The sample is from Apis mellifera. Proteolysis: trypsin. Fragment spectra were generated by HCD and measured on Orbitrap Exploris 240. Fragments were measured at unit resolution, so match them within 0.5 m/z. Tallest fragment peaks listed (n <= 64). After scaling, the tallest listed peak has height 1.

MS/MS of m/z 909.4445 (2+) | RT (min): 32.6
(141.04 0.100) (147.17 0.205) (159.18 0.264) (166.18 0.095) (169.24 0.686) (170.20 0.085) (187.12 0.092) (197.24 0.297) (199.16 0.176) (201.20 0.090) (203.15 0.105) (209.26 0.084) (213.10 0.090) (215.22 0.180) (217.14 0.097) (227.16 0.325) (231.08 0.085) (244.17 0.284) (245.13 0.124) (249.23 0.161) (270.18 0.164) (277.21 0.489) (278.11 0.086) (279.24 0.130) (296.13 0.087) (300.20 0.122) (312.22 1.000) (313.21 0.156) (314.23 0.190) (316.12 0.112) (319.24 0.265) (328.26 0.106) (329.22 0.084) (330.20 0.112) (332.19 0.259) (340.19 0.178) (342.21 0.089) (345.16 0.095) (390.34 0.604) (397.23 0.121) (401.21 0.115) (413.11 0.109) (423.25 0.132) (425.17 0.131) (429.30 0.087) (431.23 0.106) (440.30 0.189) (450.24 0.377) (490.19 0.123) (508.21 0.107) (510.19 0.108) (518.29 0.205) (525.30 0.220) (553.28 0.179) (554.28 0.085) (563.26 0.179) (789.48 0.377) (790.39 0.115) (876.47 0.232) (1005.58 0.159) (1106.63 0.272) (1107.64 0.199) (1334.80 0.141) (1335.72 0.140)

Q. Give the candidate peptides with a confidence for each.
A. ASEPVDLTESPEIMTAK (confidence 99%)

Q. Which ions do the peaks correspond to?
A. y1 +K 147.17, y3 +TA 319.24, y4 +M 450.24, y5 +I 563.26, y7 +PE 789.48, y8 +S 876.47, y9 +E 1005.58, y10 +T 1106.63, y12 +DL 1334.80, b2 +AS 159.18, y2-NH3 201.20, b2-H2O 141.04, b3-H2O 270.18, y7 13C 790.39, y10 13C 1107.64, y12 13C 1335.72